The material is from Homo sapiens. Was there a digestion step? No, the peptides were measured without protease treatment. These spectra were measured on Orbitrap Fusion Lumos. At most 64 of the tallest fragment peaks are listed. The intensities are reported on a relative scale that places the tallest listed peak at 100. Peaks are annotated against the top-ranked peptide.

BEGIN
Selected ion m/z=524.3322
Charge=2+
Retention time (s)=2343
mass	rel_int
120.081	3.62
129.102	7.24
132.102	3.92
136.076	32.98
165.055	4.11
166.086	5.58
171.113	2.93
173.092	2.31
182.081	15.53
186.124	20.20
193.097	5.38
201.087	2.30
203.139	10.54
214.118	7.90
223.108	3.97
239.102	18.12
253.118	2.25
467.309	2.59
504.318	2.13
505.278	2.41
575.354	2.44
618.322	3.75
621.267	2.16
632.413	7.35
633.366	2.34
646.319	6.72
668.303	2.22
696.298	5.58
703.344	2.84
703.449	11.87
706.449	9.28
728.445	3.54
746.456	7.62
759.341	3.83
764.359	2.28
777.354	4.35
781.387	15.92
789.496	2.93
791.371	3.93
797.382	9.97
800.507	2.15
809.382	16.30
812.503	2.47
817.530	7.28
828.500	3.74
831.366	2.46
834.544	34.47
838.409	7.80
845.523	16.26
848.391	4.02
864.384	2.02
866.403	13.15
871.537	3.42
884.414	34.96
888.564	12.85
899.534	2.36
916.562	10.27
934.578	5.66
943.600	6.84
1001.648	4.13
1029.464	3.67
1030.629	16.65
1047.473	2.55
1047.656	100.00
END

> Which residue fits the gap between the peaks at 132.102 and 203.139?
Spacing 71.037 -> alanine (A), residue mass 71.037.

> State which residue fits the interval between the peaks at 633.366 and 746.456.
The step is 113.090; leucine or isoleucine (L/I) has residue mass 113.084 and matches it.

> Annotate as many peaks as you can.
y1 +I (132.102) | y2 +A (203.139) | y6 (706.449) | y7 +K (834.544) | y8++ +V (467.309) | b2 +NV (214.118) | b4 +KY (505.278) | b5 +K (633.366) | b6 +I (746.456) | b7 +V (845.523) | b8 +A (916.562) | b6-H2O (728.445) | b7-NH3 (828.500) | b8-NH3 (899.534) | a2 (186.124) | a7 (817.530) | a8 (888.564) | prec (1047.656) | int(YKIV) (504.318) | immonium Y (136.076)

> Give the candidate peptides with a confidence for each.
NVKYKIVAI
Estimated confidence: near certain

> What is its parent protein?
Proteasome adapter and scaffold protein ECM29 (ECPAS, Q5VYK3), residues 1628 to 1636.

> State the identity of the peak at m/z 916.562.
m/z 916.562 is due to b8, that is, the first 8 residues (NVKYKIVA), charge 1+.

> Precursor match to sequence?
The m/z should be 524.3317 in theory, so the error is +1.0 ppm.